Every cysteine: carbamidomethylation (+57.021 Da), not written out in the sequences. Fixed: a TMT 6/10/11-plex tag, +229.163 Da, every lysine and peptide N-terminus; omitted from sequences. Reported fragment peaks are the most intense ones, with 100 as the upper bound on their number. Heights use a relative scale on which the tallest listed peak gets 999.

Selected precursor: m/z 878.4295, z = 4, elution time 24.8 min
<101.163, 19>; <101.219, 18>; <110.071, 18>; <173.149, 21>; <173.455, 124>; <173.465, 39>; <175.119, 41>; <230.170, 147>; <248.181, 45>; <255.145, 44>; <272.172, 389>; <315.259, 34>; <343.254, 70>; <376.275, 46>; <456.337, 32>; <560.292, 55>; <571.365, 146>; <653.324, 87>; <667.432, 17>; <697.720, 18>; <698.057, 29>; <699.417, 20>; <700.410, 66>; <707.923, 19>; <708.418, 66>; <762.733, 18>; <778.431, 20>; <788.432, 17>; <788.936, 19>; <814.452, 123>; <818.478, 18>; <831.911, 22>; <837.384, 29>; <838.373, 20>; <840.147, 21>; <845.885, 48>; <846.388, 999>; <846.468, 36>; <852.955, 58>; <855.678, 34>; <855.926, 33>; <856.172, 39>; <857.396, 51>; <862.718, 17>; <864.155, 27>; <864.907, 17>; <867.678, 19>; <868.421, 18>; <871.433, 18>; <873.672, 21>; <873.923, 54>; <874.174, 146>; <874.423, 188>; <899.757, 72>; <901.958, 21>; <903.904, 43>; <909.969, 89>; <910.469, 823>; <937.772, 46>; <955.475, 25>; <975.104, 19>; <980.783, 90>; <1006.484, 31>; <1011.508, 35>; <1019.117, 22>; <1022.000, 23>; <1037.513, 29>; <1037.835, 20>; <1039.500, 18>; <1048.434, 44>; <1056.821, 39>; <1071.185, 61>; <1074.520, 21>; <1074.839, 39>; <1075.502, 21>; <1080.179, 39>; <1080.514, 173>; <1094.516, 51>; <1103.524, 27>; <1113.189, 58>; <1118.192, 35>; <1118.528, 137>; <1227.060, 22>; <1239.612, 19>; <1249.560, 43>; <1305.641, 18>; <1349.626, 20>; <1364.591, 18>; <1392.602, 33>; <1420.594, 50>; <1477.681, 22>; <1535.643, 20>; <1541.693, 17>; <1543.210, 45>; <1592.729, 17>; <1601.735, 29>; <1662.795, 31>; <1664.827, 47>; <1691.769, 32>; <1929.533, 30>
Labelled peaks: 175.119 is y1, 230.170 is cleaved tag, 255.145 is y2-NH3, 272.172 is y2, 315.259 is a1, 343.254 is b1, 456.337 is b2, 560.292 is y7++, 571.365 is b3, 653.324 is y9++, 699.417 is b8-H2O++, 700.410 is b4, 708.418 is b8++, 788.432 is b9++, 788.936 is b9++ iso1, 814.452 is b5, 837.384 is y12-H2O++, 846.388 is y12++, 852.955 is b10++, 873.923 is prec-H2O++++, 874.174 is prec-NH3++++, 874.423 is prec-NH3++++ iso1, 899.757 is y18+++, 901.958 is b11-NH3++, 903.904 is y13++, 910.469 is b11++, 937.772 is y19+++, 980.783 is y20+++, 1006.484 is internal-PFKCED, 1019.117 is y21+++, 1048.434 is y15++, 1056.821 is y22+++, 1080.514 is b21+++, 1094.516 is b14-H2O++, 1103.524 is b14++, 1227.060 is y16++, 1305.641 is y9, 1691.769 is y12
Shortlist:
1. LLN[+0.9840]ENPFKCEDPCEGENKCSEPR | near certain, 99%
Modifications: deamidation on N3
Monoisotopic mass: 3509.6834 Da
Precursor error: +1.6 ppm
Intensity explained: 68%
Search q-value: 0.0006
Protein match: A-kinase anchor protein 4 (AKAP4, Q5JQC9)
Organism: Homo sapiens
Stretches of unproven order: P6-F7, P12-E14, G15-E16, N17-E21

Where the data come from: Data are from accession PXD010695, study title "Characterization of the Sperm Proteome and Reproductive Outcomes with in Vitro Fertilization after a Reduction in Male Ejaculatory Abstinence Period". Sample organism: Homo sapiens. Sample conditions: material: sperm from semen; clinical group: normal. Proteins were digested with trypsin. MS2 spectra: HCD, acquired on Orbitrap Fusion.